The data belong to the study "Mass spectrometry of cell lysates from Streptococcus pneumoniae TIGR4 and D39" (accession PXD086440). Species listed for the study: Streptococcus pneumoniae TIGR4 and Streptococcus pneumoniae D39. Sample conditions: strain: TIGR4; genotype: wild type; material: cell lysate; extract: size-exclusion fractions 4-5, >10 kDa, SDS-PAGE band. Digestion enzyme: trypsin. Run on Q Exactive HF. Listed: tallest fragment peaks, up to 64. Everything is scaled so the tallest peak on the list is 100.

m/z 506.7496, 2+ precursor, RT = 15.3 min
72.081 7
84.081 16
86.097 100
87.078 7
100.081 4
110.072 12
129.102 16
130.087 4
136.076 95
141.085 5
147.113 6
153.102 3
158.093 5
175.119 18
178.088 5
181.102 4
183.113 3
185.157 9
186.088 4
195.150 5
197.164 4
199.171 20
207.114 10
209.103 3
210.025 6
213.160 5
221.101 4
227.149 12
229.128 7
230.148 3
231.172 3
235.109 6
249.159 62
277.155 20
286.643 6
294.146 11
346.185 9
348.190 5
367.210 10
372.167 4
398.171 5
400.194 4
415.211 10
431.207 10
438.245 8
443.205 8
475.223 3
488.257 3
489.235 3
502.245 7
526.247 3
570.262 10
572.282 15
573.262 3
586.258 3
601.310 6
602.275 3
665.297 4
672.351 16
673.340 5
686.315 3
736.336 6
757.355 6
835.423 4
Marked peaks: y1+ at 147.113, y2+ at 294.146, y3+ at 431.207, y4+ at 502.245, y5+ at 665.297, y6+ at 736.336, b2+ at 277.155, b3+ at 348.190, y1-H2O+ at 129.102, y1-NH3+ at 130.087, y2-CH4SO+ at 230.148, y3-CH4SO+ at 367.210, y4-CH4SO+ at 438.245, y5-CH4SO+ at 601.310, a2+ at 249.159, internal-YA-CO at 207.114, internal-AH at 209.103, internal-YA at 235.109, internal-YAH at 372.167, internal-YAY at 398.171, internal-AYAH at 443.205, imm K-NH3 at 84.081, imm L/I at 86.097, imm H at 110.072, imm Y at 136.076
ID: LYAYAHM[Oxidation]K, 0.99
Elemental formula: C47H69N11O12S
Precursor mass error: -0.1 ppm
Matched intensity: 64%
Order taken from the database: L1-Y2